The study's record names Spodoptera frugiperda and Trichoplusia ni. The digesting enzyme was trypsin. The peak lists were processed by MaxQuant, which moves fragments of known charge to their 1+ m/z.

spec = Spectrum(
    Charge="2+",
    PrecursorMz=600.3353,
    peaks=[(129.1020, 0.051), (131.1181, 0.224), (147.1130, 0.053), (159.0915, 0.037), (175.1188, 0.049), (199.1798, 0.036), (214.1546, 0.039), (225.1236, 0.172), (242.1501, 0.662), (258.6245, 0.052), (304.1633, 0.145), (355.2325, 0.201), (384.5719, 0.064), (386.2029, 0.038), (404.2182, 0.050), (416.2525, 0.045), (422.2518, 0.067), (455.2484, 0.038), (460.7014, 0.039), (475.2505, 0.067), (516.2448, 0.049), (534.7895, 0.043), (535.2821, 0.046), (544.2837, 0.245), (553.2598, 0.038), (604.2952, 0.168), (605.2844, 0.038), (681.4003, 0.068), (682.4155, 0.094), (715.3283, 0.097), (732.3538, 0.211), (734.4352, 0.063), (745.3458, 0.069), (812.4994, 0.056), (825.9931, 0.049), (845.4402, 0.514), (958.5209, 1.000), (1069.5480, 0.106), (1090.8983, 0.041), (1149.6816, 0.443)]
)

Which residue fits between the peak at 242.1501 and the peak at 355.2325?
Here the gap is 113.0824, a match for leucine or isoleucine (L/I) with its residue mass of 113.0841.

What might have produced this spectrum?
LQLLQEAEQK (0.99)

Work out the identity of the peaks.
- 129.1020: y1-18
- 147.1130: y1
- 214.1546: a2
- 225.1236: b2-17
- 242.1501: b2
- 355.2325: b3
- 386.2029: y3-18
- 404.2182: y3
- 475.2505: y4
- 534.7895: y9-18^2+
- 535.2821: y9-17^2+
- 604.2952: y5
- 715.3283: y6-17
- 732.3538: y6
- 845.4402: y7
- 958.5209: y8
- 1069.5480: y9-17

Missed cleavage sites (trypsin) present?
No, none.